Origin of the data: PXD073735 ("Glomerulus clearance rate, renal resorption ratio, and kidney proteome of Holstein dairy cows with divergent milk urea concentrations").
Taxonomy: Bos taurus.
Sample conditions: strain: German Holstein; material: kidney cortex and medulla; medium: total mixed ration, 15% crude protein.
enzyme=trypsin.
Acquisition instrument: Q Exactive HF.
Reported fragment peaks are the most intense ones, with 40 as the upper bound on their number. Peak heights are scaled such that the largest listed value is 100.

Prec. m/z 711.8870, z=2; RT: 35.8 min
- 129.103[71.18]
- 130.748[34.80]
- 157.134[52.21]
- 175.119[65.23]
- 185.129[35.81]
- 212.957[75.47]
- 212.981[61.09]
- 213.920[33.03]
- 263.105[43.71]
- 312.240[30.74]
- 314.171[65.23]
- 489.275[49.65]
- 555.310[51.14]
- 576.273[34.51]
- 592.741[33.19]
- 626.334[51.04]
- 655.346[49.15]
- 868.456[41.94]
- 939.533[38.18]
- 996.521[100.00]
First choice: LAEIQELHQSVR
Confidence: confident
Modifications: none
Elemental formula: C61H103N19O20
Theoretical neutral mass: 1421.7627 Da
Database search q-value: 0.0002
Protein's organism: Bos taurus
Measured neutral mass: 1421.759 Da
Stretches of unproven order: E6-L7, Q9-V11
Peaks accounted for:
- 129.103[71.18] ?
- 130.748[34.80] ?
- 157.134[52.21] a2
- 175.119[65.23] y1
- 185.129[35.81] b2
- 212.957[75.47] ?
- 212.981[61.09] ?
- 213.920[33.03] ?
- 263.105[43.71] ?
- 312.240[30.74] ?
- 314.171[65.23] b3
- 489.275[49.65] y4
- 555.310[51.14] b5
- 576.273[34.51] ?
- 592.741[33.19] ?
- 626.334[51.04] y5
- 655.346[49.15] y11 2+
- 868.456[41.94] y7
- 939.533[38.18] ?
- 996.521[100.00] y8